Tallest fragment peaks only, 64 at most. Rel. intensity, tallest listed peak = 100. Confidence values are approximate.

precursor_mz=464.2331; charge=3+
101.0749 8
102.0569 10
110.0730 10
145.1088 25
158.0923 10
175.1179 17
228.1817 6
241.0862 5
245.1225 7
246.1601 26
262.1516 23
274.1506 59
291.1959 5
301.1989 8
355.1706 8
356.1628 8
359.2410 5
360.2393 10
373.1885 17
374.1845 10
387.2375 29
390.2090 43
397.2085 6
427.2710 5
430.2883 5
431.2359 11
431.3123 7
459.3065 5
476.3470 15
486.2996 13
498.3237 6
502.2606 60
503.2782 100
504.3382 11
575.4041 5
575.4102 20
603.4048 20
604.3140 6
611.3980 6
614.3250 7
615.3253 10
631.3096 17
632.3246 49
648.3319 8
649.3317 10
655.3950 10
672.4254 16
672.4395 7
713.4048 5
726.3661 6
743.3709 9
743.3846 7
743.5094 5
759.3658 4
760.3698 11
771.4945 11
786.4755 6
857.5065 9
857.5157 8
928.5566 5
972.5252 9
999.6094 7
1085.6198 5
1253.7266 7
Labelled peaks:
175.1179  y1
262.1516  y2
390.2090  y3
632.3246  y5
274.1506  b1
387.2375  b2
502.2606  b3
631.3096  b4
759.3658  b5
158.0923  y1-NH3
245.1225  y2-NH3
373.1885  y3-NH3
614.3250  y5-H2O
743.3709  y6-NH3
246.1601  a1
359.2410  a2
145.1088  intact tag
Possible sequences:
1. [+144.1021]-EIDEQELQSR: firm, 99%
Elemental formula: C54[13C]3H95N16[15N]O23
Monoisotopic mass: 1389.6858 Da
Error: -6.0 ppm
Bond coverage: 8 of 9
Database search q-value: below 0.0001
Taxon: Acidithiobacillus ferrooxidans
Neutral mass: 1389.677 Da
Order taken from the database: E6-L7

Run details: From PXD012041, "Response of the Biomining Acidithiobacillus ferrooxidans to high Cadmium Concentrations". Sampled organism(s): Acidithiobacillus ferrooxidans ATCC 53993. Sample details: strain: ATCC 53993; material: cells; itraq mix: control (114), adapted to 100 mM CdSO4 (115), 60 min shock in 75 mM CdSO4 (116). Proteolytic enzyme: trypsin. Acquired on TripleTOF 5600.